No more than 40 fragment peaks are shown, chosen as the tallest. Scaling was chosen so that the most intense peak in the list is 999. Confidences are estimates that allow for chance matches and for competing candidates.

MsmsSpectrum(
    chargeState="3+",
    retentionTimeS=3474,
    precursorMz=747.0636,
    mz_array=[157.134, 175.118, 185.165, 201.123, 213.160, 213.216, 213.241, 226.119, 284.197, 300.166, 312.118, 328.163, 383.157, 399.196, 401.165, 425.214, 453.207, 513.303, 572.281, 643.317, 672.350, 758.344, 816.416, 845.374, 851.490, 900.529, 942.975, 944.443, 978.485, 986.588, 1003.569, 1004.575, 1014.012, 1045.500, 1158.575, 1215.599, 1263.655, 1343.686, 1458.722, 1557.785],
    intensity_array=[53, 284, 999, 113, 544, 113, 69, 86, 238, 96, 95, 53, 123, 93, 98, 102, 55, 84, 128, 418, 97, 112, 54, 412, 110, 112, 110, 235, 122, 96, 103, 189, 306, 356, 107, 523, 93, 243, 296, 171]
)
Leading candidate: VIAAGGNVVDKGLTVSDAYYAR (confidence 99%)
Elemental formula: C99H159N27O32
Calculated mass: 2238.1644 Da
Explained intensity: 76%
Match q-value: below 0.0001
Source protein: Myosin ID (DPMN_061933, A0A9D4HHM2)
Position in protein: 325-346
Taxon: Dreissena polymorpha
Neutral mass: 2238.169 Da
Ion assignments: y1 = 175.118; y4 = 572.281; y5 = 643.317; y6 = 758.344; y7 = 845.374; y8 = 944.443; y9 = 1045.500; y10 = 1158.575; y11 = 1215.599; y12 = 1343.686; y12++ = 672.350; y13 = 1458.722; y14 = 1557.785; y18++ = 942.975; y19++ = 978.485; y20++ = 1014.012; b2 = 213.160; b3 = 284.197; a2 = 185.165; internal TV = 201.123; internal GGNV = 328.163

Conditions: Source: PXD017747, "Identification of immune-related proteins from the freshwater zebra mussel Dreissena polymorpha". The sample comes from Dreissena polymorpha. The protease here was trypsin. Spectra were acquired on Q Exactive HF.